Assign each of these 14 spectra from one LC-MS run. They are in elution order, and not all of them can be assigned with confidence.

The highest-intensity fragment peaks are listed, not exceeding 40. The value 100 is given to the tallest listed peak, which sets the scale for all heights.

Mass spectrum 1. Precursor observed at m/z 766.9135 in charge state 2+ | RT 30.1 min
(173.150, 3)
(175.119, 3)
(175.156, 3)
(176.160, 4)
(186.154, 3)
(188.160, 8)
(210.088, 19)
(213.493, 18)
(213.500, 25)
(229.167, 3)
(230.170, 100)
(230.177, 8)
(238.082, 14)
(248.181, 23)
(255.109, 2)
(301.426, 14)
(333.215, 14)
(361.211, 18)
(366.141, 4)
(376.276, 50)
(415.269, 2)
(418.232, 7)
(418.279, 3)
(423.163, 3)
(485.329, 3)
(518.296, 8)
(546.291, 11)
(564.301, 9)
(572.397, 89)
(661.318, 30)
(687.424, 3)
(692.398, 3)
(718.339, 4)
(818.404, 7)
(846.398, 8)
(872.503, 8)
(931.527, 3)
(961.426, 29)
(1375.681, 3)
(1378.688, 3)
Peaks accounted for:
y1	376.276
y3	572.397
y4	687.424
y6	872.503
b1	361.211
b2	418.232
b3	546.291
b4	661.318
b5	718.339
b6	846.398
b7	961.426
a1	333.215
a3	518.296
a6	818.404
intact tag	230.170
Interpretation: [TMT6plex]-MGQN[Deamidated]GQDPVK[TMT6plex]
Confidence: 0.99
Calculated monoisotopic mass: 1531.8070 Da | Mass error: +3.5 ppm | Matched intensity: 67% | Backbone bonds with an ion: 8 of 9 | Measured neutral mass: 1531.812 Da

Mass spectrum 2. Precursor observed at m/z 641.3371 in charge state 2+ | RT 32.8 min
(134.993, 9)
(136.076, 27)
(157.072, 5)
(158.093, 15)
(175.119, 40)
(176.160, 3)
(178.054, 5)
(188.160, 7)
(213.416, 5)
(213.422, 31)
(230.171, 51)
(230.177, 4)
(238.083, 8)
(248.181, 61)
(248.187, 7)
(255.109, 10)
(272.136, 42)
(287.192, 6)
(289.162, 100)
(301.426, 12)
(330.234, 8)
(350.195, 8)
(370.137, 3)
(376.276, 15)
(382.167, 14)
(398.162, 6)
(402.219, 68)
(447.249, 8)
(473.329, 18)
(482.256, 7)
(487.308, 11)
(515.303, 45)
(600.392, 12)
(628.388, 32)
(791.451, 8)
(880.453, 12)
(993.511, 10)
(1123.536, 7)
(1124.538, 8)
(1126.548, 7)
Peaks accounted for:
y1	175.119
y2	289.162
y7	880.453
b1	287.192
b2	402.219
b3	515.303
b4	628.388
b5	791.451
b7	993.511
y1-NH3	158.093
y2-NH3	272.136
a3	487.308
a4	600.392
Imm-Y	136.076
intact tag	230.171
Interpretation: [TMT6plex]-GN[Deamidated]LIYSDNR
Confidence: 0.99
Calculated monoisotopic mass: 1280.6564 Da | Mass error: +2.6 ppm | Matched intensity: 63% | Backbone bonds with an ion: 7 of 8 | Measured neutral mass: 1280.660 Da

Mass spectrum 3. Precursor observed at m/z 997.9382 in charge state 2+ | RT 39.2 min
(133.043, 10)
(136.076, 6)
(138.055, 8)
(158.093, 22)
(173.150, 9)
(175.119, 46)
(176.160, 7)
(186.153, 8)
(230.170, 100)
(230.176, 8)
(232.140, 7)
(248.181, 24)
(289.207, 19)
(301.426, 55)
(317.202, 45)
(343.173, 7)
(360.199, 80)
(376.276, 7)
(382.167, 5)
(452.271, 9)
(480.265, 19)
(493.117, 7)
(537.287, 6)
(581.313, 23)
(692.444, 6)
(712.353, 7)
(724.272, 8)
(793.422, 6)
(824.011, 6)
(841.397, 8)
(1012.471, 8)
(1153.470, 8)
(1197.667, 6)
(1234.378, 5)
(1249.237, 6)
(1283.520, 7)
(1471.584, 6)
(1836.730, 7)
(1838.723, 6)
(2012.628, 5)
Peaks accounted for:
y1	175.119
y2	232.140
y3	360.199
y10	1153.470
b1	317.202
b2	480.265
b3	581.313
b4	712.353
b5	841.397
y1-NH3	158.093
y3-NH3	343.173
a1	289.207
a2	452.271
internal-C[Carbamidomethyl]GC[Carbamidomethyl]D	493.117
Imm-C(cam)	133.043
Imm-Y	136.076
intact tag	230.170
Interpretation: [TMT6plex]-SYTMESTLC[Carbamidomethyl]GC[Carbamidomethyl]DQGR isolated at M+1
Confidence: 0.99
Calculated monoisotopic mass: 1992.8542 Da | Matched intensity: 66% | Backbone bonds with an ion: 8 of 14 | Measured neutral mass: 1993.862 Da (M+1 peak)

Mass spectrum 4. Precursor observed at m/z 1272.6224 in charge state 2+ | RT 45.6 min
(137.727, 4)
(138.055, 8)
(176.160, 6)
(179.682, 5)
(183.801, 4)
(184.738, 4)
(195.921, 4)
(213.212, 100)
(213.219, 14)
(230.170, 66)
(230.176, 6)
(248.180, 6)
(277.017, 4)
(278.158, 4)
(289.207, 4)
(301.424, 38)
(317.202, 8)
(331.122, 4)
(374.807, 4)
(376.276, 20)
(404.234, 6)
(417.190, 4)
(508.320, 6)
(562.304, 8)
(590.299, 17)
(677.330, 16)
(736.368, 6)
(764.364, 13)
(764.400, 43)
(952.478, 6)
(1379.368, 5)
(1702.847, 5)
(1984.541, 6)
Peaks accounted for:
y1	376.276
y4	764.400
y6	952.478
b1	317.202
b2	404.234
b4	590.299
b5	677.330
b6	764.364
a1	289.207
a4	562.304
a6	736.368
internal-ENS	331.122
intact tag	230.170
Interpretation: [TMT6plex]-SSGESSPLENSSTVSTPC[Carbamidomethyl]MK[TMT6plex] isolated at M+1
Confidence: 0.80
Next best: [TMT6plex]-SSGESSPLEN[Deamidated]SSTVSTPC[Carbamidomethyl]MK[TMT6plex] 0.10
Deamidation and a 13C precursor both add about 1 Da.
Measured neutral mass: 2543.230 Da (M+1 peak)

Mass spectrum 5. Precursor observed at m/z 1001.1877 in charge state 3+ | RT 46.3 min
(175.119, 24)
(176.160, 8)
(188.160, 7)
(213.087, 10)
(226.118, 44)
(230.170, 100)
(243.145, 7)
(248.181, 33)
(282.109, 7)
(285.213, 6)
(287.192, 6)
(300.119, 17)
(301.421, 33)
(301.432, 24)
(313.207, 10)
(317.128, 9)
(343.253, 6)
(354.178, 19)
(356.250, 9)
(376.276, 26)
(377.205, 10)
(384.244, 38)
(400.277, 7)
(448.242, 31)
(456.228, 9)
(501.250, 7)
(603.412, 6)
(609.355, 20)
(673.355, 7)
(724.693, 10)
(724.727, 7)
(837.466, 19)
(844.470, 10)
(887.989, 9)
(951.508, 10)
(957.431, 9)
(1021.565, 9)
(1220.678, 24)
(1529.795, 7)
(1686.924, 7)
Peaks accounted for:
y1	376.276
y3	603.412
y9	1220.678
y13(2+)	844.470
b1	377.205
b2	448.242
b4	673.355
b2-CH4SO	384.244
b4-CH4SO	609.355
b6-CH4SO	837.466
b7-CH4SO	951.508
intact tag	230.170
Interpretation: [TMT6plex]-M[Oxidation]APQLDNPDSPQ[Deamidated]QISISNSEARK[TMT6plex]
Confidence: 0.35
Next best: [TMT6plex]-M[Oxidation]APQLDNPDSPQQ[Deamidated]ISISNSEARK[TMT6plex] 0.25; [TMT6plex]-M[Oxidation]APQLDNPDSPQQISISNSEARK[TMT6plex] isolated at M+1 0.15
Measured neutral mass: 3000.541 Da

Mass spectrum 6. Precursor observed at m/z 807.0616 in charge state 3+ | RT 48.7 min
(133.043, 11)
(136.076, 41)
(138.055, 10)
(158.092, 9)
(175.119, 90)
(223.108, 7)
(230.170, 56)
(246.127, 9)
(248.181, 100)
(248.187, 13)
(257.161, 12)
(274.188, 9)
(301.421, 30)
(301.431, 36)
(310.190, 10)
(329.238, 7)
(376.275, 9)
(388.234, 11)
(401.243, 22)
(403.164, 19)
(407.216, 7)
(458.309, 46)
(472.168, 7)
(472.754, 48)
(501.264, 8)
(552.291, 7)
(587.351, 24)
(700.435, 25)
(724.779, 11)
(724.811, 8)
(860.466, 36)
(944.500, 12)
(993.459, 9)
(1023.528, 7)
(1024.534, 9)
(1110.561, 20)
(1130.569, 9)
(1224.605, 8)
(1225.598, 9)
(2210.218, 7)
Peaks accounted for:
y1	175.119
y2	274.188
y4	458.309
y5	587.351
y6	700.435
y7	860.466
y8	1023.528
y9	1110.561
y10	1224.605
y1-NH3	158.092
y2-NH3	257.161
b7-CH4SO	944.500
b9-CH4SO	1130.569
internal-C[Carbamidomethyl]LE	403.164
Imm-C(cam)	133.043
Imm-Y	136.076
intact tag	230.170
y8 isotope	1024.534
y10 isotope	1225.598
Interpretation: [TMT6plex]-RSSSM[Oxidation]VDGENSYC[Carbamidomethyl]LEAIVR isolated at M+1
Confidence: 0.99
Calculated monoisotopic mass: 2417.1518 Da | Matched intensity: 55% | Backbone bonds with an ion: 9 of 18 | Measured neutral mass: 2418.163 Da (M+1 peak)

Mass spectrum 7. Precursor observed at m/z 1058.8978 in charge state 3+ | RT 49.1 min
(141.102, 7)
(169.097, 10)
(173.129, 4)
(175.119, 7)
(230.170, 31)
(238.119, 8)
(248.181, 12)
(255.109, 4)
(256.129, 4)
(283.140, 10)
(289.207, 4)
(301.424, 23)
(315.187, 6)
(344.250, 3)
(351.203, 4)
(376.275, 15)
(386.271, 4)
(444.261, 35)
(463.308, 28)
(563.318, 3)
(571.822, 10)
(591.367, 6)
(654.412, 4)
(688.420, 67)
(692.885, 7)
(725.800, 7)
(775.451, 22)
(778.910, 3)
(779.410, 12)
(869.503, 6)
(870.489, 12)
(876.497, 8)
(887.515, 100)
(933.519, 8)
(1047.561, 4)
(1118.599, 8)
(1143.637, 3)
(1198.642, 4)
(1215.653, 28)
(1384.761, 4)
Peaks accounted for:
y1	376.275
y2	463.308
y3	591.367
y4	688.420
y5	775.451
y6	876.497
y7	933.519
y8	1047.561
y9	1118.599
y10	1215.653
b1	386.271
b6	887.515
b6(2+)	444.261
b9(2+)	571.822
b11	1384.761
b11(2+)	692.885
b13(2+)	778.910
b4-NH3	654.412
b6-H2O	869.503
b6-NH3	870.489
internal-PA-CO	141.102
internal-PA	169.097
internal-PAS-H2O	238.119
internal-PAS	256.129
internal-PAN	283.140
intact tag	230.170
b13(2+) isotope	779.410
Interpretation: [TMT6plex]-RTIATDPASIEGDTTSLPANGTSPQSK[TMT6plex] isolated at M+1
Confidence: 0.99
Calculated monoisotopic mass: 3172.6617 Da | Matched intensity: 85% | Backbone bonds with an ion: 15 of 26 | Measured neutral mass: 3173.672 Da (M+1 peak)

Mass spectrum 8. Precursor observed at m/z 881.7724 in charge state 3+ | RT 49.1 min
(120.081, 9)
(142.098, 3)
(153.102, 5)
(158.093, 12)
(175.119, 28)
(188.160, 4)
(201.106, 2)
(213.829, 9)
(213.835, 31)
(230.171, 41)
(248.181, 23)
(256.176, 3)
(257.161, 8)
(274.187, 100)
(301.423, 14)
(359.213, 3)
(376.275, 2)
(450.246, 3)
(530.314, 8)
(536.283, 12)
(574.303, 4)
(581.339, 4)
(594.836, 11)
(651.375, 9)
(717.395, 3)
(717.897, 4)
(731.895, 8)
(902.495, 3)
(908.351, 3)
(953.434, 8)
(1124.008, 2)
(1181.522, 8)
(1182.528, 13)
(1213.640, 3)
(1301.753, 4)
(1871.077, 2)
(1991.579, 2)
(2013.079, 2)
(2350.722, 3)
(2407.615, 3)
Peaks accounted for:
y1	175.119
y2	274.187
y4	536.283
y9	953.434
y11	1181.522
b1	359.213
b3	574.303
b5(2+)	530.314
b6(2+)	594.836
b7	1301.753
b7(2+)	651.375
y1-NH3	158.093
y2-H2O	256.176
y2-NH3	257.161
Imm-F	120.081
intact tag	230.171
y11 isotope	1182.528
Interpretation: [TMT6plex]-ETNK[TMT6plex]QELC[Carbamidomethyl]PMGTGSDFDVR isolated at M+1
Confidence: 0.99
Calculated monoisotopic mass: 2641.2882 Da | Matched intensity: 67% | Backbone bonds with an ion: 10 of 18 | Measured neutral mass: 2642.295 Da (M+1 peak)

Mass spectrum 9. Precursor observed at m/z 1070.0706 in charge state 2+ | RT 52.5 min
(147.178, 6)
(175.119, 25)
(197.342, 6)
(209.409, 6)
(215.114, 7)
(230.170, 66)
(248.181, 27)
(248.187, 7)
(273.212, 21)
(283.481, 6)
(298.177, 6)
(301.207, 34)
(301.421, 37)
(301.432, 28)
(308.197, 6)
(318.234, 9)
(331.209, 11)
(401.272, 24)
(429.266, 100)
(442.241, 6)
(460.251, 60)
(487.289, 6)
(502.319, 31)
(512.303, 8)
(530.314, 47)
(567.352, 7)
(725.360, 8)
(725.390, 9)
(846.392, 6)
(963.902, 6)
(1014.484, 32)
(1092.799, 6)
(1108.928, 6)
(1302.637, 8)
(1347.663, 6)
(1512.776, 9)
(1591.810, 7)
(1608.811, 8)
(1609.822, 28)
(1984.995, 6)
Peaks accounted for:
y1	175.119
y3	331.209
y4	460.251
y8	846.392
y10	1014.484
y16	1608.811
b1	301.207
b2	429.266
b3	530.314
y2-NH3	215.114
y4-H2O	442.241
b3-H2O	512.303
a1	273.212
a2	401.272
a3	502.319
internal-PIS	298.177
internal-PPI	308.197
intact tag	230.170
y16 isotope	1609.822
Interpretation: [TMT6plex]-AQTPPISSLPASPSDEVGR isolated at M+1
Confidence: 0.90
Calculated monoisotopic mass: 2137.1218 Da | Matched intensity: 71% | Backbone bonds with an ion: 8 of 18 | Measured neutral mass: 2138.127 Da (M+1 peak)

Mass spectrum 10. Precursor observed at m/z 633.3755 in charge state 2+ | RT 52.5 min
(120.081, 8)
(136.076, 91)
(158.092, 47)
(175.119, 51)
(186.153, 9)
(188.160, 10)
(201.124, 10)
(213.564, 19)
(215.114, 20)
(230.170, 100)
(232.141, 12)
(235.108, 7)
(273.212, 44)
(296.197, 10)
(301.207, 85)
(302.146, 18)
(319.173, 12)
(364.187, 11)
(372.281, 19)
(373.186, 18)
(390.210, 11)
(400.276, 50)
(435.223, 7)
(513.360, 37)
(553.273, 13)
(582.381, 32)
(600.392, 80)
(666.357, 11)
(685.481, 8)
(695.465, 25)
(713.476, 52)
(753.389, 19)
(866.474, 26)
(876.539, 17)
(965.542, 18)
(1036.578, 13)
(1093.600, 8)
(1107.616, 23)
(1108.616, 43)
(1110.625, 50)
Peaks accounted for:
y1	175.119
y2	232.141
y3	319.173
y4	390.210
y5	553.273
y6	666.357
y7	753.389
y8	866.474
y9	965.542
b1	301.207
b2	400.276
b3	513.360
b4	600.392
b5	713.476
b6	876.539
y1-NH3	158.092
y2-NH3	215.114
y3-NH3	302.146
y4-NH3	373.186
b4-H2O	582.381
b5-H2O	695.465
a1	273.212
a2	372.281
a5	685.481
internal-LS	201.124
internal-YA	235.108
internal-SLY	364.187
internal-SLYA	435.223
Imm-Y	136.076
intact tag	230.170
Interpretation: [TMT6plex]-AVLSLYASGR
Confidence: 0.99
Calculated monoisotopic mass: 1264.7342 Da | Mass error: +1.8 ppm | Matched intensity: 83% | Backbone bonds with an ion: 9 of 9 | Measured neutral mass: 1264.736 Da

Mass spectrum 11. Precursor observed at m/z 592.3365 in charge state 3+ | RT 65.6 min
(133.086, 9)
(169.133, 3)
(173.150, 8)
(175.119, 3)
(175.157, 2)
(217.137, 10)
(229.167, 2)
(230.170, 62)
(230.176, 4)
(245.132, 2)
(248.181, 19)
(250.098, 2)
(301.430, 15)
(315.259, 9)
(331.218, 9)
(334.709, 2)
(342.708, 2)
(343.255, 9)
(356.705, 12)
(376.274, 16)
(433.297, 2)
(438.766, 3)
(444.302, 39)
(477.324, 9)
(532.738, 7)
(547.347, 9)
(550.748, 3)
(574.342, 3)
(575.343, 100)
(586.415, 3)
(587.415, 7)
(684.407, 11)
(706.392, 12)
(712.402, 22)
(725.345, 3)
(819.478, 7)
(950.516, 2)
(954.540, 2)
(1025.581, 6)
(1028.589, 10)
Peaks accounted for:
y1	376.274
y2	477.324
y4	706.392
y5	819.478
y6	950.516
b1	331.218
b2	444.302
b3	575.343
b4	712.402
b4(2+)	356.705
y3-NH3	574.342
a3	547.347
a4	684.407
internal-IM-CO	217.137
internal-IM	245.132
intact tag	230.170
Interpretation: [TMT6plex]-TIMHLMIN[Deamidated]NTK[TMT6plex]
Confidence: 0.65
Next best: [TMT6plex]-TIMHLMINN[Deamidated]TK[TMT6plex] 0.35
Too few site-determining ions to place the modification firmly.
Measured neutral mass: 1773.988 Da

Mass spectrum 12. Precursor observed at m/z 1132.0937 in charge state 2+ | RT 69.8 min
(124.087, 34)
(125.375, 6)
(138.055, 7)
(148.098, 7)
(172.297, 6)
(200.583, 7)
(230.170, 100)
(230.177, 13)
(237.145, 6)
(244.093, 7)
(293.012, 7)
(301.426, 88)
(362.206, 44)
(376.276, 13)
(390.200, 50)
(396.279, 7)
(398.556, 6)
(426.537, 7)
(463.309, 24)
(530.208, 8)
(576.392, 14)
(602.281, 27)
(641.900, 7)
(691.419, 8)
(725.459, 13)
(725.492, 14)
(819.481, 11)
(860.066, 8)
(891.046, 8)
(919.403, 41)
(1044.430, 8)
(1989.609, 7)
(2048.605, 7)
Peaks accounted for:
y1	376.276
y2	463.309
y3	576.392
y4	691.419
y5	819.481
b1	390.200
b3	602.281
b6	919.403
a1	362.206
internal-PDTTD	530.208
intact tag	230.170
Interpretation: [TMT6plex]-C[Carbamidomethyl]PDTTDPLQSVQDISK[TMT6plex] isolated at M+1
Confidence: 0.99
Calculated monoisotopic mass: 2261.1615 Da | Matched intensity: 55% | Backbone bonds with an ion: 8 of 15 | Measured neutral mass: 2262.173 Da (M+1 peak)

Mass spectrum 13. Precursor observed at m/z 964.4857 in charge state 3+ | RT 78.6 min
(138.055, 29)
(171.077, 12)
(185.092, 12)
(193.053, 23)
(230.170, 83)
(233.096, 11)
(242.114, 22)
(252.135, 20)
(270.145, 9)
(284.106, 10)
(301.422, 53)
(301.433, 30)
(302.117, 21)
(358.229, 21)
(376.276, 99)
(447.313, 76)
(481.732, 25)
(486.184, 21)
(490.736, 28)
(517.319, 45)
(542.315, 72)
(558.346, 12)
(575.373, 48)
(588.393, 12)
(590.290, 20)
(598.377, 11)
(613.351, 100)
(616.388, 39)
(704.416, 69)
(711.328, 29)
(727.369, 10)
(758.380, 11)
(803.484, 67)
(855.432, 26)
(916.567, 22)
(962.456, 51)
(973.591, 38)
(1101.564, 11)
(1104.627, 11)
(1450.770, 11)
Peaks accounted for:
y1	376.276
y2	447.313
y3	575.373
y4	704.416
y5	803.484
y6	916.567
y7	973.591
y8	1104.627
y12	1450.770
b1	358.229
b4	711.328
y3-NH3	558.346
b3-H3PO4	542.315
b4-H3PO4	613.351
b7-H2O	962.456
internal-TM	233.096
internal-TAP-H2O	252.135
internal-TAP	270.145
intact tag	230.170
Interpretation: [TMT6plex]-QT[Phospho]TAPATMSTAASGTTMGLVEQAK[TMT6plex]
Confidence: 0.55
Next best: [TMT6plex]-QTT[Phospho]APATMSTAASGTTMGLVEQAK[TMT6plex] 0.40
Too few site-determining ions to place the modification firmly.
Measured neutral mass: 2890.435 Da

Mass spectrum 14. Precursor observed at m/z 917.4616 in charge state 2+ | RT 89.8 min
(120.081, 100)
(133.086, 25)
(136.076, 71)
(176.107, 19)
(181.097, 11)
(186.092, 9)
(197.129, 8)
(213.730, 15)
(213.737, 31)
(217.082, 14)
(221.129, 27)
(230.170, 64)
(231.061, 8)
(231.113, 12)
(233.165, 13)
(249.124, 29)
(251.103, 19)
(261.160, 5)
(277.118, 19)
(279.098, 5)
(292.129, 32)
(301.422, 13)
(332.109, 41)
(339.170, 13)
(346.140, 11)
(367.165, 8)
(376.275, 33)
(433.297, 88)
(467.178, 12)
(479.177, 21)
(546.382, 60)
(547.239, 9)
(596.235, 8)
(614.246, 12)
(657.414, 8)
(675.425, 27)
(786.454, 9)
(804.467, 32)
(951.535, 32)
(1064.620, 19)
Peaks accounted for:
y1	376.275
y2	433.297
y3	546.382
y4	675.425
y5	804.467
y6	951.535
y7	1064.620
b2	249.124
b4	479.177
y4-H2O	657.414
y5-H2O	786.454
b2-H2O	231.113
b3-H2O	346.140
a2	221.129
internal-TD	217.082
internal-DD	231.061
internal-LF-CO	233.165
internal-DY-CO	251.103
internal-LF	261.160
internal-FE	277.118
internal-DY	279.098
internal-YQ	292.129
internal-TDD	332.109
Imm-F	120.081
Imm-Y	136.076
intact tag	230.170
Interpretation: FTDDYQLFEELGK[TMT6plex]
Confidence: 0.99
Calculated monoisotopic mass: 1832.9035 Da | Mass error: +2.8 ppm | Matched intensity: 80% | Backbone bonds with an ion: 9 of 12 | Measured neutral mass: 1832.909 Da

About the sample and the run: Species of origin: Mus musculus. Recorded for this sample: run type: fraction series; material: hippocampus; time: 12 months of age; extract: RIPA-insoluble fraction (8 M urea, 2% SDS); tmt mix: wild type and N40K transgenic; fraction: 35. Cleaved with trypsin. Instrument: Q Exactive HF (fragmentation by HCD).